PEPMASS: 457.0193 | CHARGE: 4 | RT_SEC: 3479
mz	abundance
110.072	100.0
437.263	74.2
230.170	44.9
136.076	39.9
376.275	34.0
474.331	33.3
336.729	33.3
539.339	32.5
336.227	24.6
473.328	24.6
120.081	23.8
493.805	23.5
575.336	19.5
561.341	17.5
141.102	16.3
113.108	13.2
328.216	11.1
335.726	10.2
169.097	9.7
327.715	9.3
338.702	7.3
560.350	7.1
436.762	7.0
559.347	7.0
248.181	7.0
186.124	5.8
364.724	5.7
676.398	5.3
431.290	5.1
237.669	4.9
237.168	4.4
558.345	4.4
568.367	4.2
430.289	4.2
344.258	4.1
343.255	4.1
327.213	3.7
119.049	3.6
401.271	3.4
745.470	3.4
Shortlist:
1. (+229.16)-NK(+229.16)GDLYHYK(+229.16) (99%)
Modified residues: a TMT 6/10/11-plex tag on the N-terminus, a TMT 6/10/11-plex tag on K2 and a TMT 6/10/11-plex tag on K9 | Chemical formula: C76[13C]12H136N17[15N]3O21 | Monoisotopic mass: 1824.0503 Da | Mass error: -1.2 ppm | Bond coverage: 5 of 8 | Taxon: Bos taurus | Measured neutral mass: 1824.048 Da
Identified fragments:
| m/z | ion |
|---|---|
| 110.072 | immonium H |
| 437.263 | b4²⁺ |
| 230.170 | tag ion |
| 136.076 | immonium Y |
| 376.275 | y1 |
| 539.339 | y2 |
| 493.805 | b5²⁺ |
| 575.336 | b6²⁺ |
| 338.702 | y3²⁺ |
| 676.398 | y3 |

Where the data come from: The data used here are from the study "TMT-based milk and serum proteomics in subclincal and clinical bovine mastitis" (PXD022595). Organism(s): Bos taurus. Sample details: material: serum. Digestion protease: trypsin. The experiment used Q Exactive as its mass spectrometer.